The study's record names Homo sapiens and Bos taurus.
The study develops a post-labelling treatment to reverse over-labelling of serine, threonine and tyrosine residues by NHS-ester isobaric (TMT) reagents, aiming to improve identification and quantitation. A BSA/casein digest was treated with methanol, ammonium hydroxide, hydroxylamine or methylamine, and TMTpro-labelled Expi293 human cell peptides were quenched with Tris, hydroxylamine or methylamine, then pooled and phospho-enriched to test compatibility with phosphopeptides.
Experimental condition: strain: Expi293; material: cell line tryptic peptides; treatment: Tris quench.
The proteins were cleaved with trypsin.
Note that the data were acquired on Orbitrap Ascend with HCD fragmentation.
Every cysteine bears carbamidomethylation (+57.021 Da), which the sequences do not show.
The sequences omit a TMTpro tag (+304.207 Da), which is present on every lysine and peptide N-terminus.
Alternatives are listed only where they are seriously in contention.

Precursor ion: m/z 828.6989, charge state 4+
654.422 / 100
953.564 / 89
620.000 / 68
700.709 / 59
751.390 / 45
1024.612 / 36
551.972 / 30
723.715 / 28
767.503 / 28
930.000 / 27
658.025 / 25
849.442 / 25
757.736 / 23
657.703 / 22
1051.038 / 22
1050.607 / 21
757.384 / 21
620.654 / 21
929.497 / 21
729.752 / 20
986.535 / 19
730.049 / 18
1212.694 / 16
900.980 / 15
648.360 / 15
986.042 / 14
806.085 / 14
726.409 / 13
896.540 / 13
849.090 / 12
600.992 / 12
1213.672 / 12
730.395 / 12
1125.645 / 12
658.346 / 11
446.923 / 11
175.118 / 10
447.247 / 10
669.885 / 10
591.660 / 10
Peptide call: KTFSHELSDFGLESTAGEIPVVAIR [0.99]
Mods: only the fixed ones
Elemental formula: C137[13C]14H241N33[15N]4O45
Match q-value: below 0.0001
Observed mass: 3310.766 Da
Stretches of unproven order: K1-E6, L7-D9, P20-I24
Labelled peaks:
654.422 / 100 "y6"
953.564 / 89 "y9"
620.000 / 68 "b11^3+"
700.709 / 59 "b13^3+"
751.390 / 45 "none"
1024.612 / 36 "y10"
551.972 / 30 "b9^3+"
723.715 / 28 "none"
767.503 / 28 "y7"
930.000 / 27 "b11^2+ isotope"
658.025 / 25 "none"
849.442 / 25 "none"
757.736 / 23 "none"
657.703 / 22 "b12^3+"
1051.038 / 22 "none"
1050.607 / 21 "none"
757.384 / 21 "none"
620.654 / 21 "none"
929.497 / 21 "b11^2+"
729.752 / 20 "none"
986.535 / 19 "b12^2+ isotope"
730.049 / 18 "none"
1212.694 / 16 "y12"
900.980 / 15 "b10^2+"
648.360 / 15 "none"
986.042 / 14 "b12^2+"
806.085 / 14 "b17^3+"
726.409 / 13 "none"
896.540 / 13 "y8"
849.090 / 12 "b18^3+"
600.992 / 12 "b10^3+"
1213.672 / 12 "none"
730.395 / 12 "none"
1125.645 / 12 "y11"
658.346 / 11 "none"
446.923 / 11 "b6^3+"
175.118 / 10 "y1"
447.247 / 10 "none"
669.885 / 10 "b6^2+"
591.660 / 10 "none"